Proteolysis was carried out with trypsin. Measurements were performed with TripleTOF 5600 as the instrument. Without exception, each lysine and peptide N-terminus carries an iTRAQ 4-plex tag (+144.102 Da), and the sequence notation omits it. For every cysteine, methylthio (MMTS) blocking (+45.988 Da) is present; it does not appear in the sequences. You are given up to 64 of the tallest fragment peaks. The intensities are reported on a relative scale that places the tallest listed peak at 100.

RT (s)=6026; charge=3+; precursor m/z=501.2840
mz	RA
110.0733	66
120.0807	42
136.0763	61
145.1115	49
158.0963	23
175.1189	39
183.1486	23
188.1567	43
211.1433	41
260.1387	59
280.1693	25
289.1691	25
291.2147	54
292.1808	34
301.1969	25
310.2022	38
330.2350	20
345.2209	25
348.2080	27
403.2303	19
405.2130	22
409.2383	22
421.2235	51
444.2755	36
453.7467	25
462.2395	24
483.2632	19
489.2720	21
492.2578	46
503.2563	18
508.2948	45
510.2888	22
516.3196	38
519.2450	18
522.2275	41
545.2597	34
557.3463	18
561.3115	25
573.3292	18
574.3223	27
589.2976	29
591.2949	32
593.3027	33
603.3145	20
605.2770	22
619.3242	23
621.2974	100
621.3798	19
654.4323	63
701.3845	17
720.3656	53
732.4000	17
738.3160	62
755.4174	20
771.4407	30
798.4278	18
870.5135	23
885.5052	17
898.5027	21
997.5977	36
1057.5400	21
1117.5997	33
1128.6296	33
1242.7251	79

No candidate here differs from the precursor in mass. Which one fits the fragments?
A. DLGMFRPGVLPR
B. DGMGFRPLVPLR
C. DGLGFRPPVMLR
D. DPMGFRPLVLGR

Final answer: D, DPMGFRPLVLGR.

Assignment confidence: 99%
Fragment matches:
175.1189 → y1
345.2209 → y3
654.4323 → y6
573.3292 → y10²⁺
1242.7251 → y11
260.1387 → b1
545.2597 → b4
997.5977 → y9-NH3
1128.6296 → y10-NH3
589.2976 → int(PMGFR)
120.0807 → immonium F
145.1115 → intact tag